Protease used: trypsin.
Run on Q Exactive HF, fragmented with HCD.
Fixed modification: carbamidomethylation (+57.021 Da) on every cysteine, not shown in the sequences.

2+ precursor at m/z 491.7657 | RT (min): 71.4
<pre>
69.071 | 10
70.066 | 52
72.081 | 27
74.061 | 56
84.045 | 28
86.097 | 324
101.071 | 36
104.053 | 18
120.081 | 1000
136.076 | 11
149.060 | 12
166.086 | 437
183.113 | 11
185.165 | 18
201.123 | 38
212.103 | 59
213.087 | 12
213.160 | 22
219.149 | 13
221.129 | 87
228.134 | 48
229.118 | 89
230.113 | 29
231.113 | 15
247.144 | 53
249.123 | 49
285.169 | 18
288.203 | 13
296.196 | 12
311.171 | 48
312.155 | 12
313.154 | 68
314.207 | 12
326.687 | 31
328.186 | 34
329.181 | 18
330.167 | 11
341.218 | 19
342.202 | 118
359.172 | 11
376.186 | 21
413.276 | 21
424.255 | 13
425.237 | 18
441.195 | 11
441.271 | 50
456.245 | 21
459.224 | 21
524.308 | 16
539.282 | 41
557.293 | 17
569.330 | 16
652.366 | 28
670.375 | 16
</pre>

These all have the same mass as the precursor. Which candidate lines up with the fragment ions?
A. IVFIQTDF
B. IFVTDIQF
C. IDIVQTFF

Candidate C.

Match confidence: 98%
Peaks accounted for: 72.081 = immonium V | 74.061 = immonium T | 84.045 = immonium Q-NH3 | 86.097 = immonium L/I | 101.071 = immonium Q | 120.081 = immonium F | 166.086 = y1 | 185.165 = internal IV-CO | 201.123 = a2 | 212.103 = internal QT-H2O | 213.160 = internal IV | 221.129 = internal TF-CO | 228.134 = internal VQ | 229.118 = b2 | 230.113 = internal QT | 231.113 = internal TF-H2O | 249.123 = internal TF | 311.171 = internal VQT-H2O | 313.154 = y2 | 314.207 = a3 | 328.186 = internal DIV | 329.181 = internal VQT | 341.218 = internal IVQ | 342.202 = b3 | 413.276 = a4 | 441.271 = b4 | 456.245 = internal DIVQ | 569.330 = b5 | 652.366 = b6-H2O | 670.375 = b6